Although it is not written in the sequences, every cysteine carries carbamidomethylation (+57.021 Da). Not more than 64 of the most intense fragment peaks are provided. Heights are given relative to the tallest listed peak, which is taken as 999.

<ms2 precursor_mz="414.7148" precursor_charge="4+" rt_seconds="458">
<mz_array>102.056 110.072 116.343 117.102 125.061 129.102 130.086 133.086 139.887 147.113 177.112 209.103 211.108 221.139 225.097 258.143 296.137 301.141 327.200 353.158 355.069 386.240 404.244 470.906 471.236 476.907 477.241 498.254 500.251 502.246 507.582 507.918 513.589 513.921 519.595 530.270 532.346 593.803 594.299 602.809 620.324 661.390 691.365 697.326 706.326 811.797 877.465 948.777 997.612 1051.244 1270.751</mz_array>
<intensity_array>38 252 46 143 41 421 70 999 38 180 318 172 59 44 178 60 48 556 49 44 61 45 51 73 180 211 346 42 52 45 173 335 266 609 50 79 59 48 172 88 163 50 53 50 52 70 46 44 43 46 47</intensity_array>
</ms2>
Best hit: VQSHQQASEEKKEK - 0.99
Modified residues: none; Formula: C68H114N22O26; Calculated monoisotopic mass: 1654.8275 Da; Mass error: +1.6 ppm; Matched intensity: 32%; Measured neutral mass: 1654.830 Da; Order not shown by the fragments: S3-H4, Q5-A7, S8-E9, K12-E13
Peak annotations: E immonium 102.056 | H immonium 110.072 | y1-H2O+ 129.102 | y1-NH3+ 130.086 | y1+ 147.113 | b2-NH3+ 211.108 | y2-H2O+ 258.143 | QSH internal 353.158 | y3-H2O+ 386.240 | y3+ 404.244 | y12+++ 476.907 | y12+++ isotope 477.241 | y13+++ 519.595 | y9-NH3++ 530.270 | y4+ 532.346 | y10-H2O++ 593.803 | y10-NH3++ 594.299 | y10++ 602.809 | y5+ 661.390 | y7+ 877.465

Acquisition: Source organism: Homo sapiens. Recorded for this sample: strain: HEK293T; medium: DMEM with 10% fetal calf serum and 2 mM glutamine; method: Q Exactive, HCD, label-free. The protease used was trypsin. Fragmentation method: HCD.